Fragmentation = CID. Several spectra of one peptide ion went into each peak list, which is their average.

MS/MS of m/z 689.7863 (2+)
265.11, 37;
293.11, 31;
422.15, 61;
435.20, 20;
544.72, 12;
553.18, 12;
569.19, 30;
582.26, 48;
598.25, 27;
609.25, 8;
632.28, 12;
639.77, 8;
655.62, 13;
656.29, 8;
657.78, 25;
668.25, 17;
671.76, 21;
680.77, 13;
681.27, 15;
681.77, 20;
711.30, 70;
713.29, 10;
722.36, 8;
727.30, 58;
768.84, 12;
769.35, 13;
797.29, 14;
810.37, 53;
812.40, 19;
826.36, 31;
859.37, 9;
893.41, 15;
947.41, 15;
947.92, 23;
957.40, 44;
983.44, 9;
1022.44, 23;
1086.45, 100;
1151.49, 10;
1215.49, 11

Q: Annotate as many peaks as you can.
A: {"y(3) +MER": 435.20, "y(4) +F": 582.26, "y(5) +E": 711.30, "y(6) +V": 810.37, "y(7) +M(ox)": 957.40, "y(8) +E": 1086.45, "y(9) +E": 1215.49, "b(2) +YE": 293.11, "b(3) +E": 422.15, "b(4) +M(ox)": 569.19, "b(5) +V": 668.25, "b(6) +E": 797.29, "y(7)-CH4SO": 893.41, "y(8)-CH4SO": 1022.44, "y(9)-CH4SO": 1151.49, "a(2)": 265.11, "precursor-CH4SO++": 657.78, "precursor-H2O++": 680.77, "precursor-NH3++": 681.27, "precursor-NH3++ M+1": 681.77}

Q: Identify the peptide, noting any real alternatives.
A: YEEM(ox)VEFMER (secure)

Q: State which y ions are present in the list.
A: y3, y4, y5, y6, y7, y8 and y9.

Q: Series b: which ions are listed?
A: b2, b3, b4, b5 and b6.

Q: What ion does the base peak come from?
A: The ion y(8) gives the peak at m/z 1086.45; it corresponds to the last 8 residues (EMVEFMER), charge 1+.